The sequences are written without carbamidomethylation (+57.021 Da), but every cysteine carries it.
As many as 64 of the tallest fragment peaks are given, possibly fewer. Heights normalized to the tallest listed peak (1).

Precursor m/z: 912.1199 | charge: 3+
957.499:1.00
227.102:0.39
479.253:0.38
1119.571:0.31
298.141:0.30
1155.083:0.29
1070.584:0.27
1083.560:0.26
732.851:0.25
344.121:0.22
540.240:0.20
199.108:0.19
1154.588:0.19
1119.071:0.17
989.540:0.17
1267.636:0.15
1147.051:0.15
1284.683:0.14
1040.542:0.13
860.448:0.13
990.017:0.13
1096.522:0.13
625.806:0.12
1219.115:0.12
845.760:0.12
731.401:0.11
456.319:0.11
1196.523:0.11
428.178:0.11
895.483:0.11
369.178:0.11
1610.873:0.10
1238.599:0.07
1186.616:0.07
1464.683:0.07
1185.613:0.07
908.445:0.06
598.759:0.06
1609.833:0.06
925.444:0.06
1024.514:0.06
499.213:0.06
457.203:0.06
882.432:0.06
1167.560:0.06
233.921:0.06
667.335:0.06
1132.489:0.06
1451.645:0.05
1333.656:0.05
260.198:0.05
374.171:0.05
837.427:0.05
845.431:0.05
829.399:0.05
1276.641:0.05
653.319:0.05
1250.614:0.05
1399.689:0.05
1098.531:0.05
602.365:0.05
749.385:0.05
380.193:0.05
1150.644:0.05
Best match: (ac)-ASPEAASTPRDPIDVDLPEEAERVK
Estimated probability: 0.99
Formula: C116H188N32O44 | Calculated mass: 2733.3457 Da | Error: -2.9 ppm | Intensity explained: 59% | Protein: Protein PML (PML, P29590) | Observed mass: 2733.338 Da | Stretches of unproven order: A1-S2, S7-D11, P12-I13, A21-K25
Peak labels: y5 at 602.365, y6 at 731.401, y7 at 860.448, y8 at 957.499, y8 2+ at 479.253, y9 at 1070.584, y10 at 1185.613, y11 at 1284.683, y12 at 1399.689, y14 at 1609.833, y19 2+ at 1083.560, y20 2+ at 1119.071, y21 2+ at 1154.588, y22 2+ at 1219.115, y23 2+ at 1267.636, y23 3+ at 845.431, b3 at 298.141, internal TP at 199.108, internal PE at 227.102, internal PEAA at 369.178, y23 3+ isotope at 845.760, y20 2+ isotope at 1119.571, y21 2+ isotope at 1155.083, y10 isotope at 1186.616

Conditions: The biological source of the sample is Homo sapiens. The protein sample was treated with trypsin for digestion. Dissociation method: HCD.